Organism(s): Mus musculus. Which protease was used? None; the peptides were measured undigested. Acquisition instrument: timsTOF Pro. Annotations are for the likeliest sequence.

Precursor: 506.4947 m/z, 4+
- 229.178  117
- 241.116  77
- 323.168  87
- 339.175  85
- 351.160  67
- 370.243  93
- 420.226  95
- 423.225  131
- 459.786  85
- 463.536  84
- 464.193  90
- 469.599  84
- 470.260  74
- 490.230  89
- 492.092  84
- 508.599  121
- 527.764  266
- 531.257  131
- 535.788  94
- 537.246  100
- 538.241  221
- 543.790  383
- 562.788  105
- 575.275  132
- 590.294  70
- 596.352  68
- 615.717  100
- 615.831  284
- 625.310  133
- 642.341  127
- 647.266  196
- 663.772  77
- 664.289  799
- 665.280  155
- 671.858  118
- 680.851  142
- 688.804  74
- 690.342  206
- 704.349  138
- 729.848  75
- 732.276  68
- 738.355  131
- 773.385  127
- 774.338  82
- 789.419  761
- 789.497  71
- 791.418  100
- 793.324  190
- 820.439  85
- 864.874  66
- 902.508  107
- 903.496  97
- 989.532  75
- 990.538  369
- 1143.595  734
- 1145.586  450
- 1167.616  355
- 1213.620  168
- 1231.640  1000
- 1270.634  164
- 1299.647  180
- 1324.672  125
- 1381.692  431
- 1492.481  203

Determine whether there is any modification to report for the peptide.
No.

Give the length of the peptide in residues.
Length: 17 residues.

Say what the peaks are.
| m/z | ion |
|---|---|
| 690.342 | y5 |
| 789.419 | y6 |
| 902.508 | y7 |
| 989.532 | y8 |
| 543.790 | y9 2+ |
| 1143.595 | y10 |
| 615.831 | y11 2+ |
| 664.289 | b5 |
| 793.324 | b6 |
| 1213.620 | y11-NH3 |
| 531.257 | b4-H2O |
| 647.266 | b5-NH3 |

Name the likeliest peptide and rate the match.
KQEYDESGPSIVHRKCF (prob. 0.99)

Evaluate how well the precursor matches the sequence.
Computed m/z 506.4980, giving -6.5 ppm error.

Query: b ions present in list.
b5 and b6.

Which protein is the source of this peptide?
Actin, cytoplasmic 2 (Actg1, P63260), residues 359 to 375 (not unique: other genes encoding it, 1).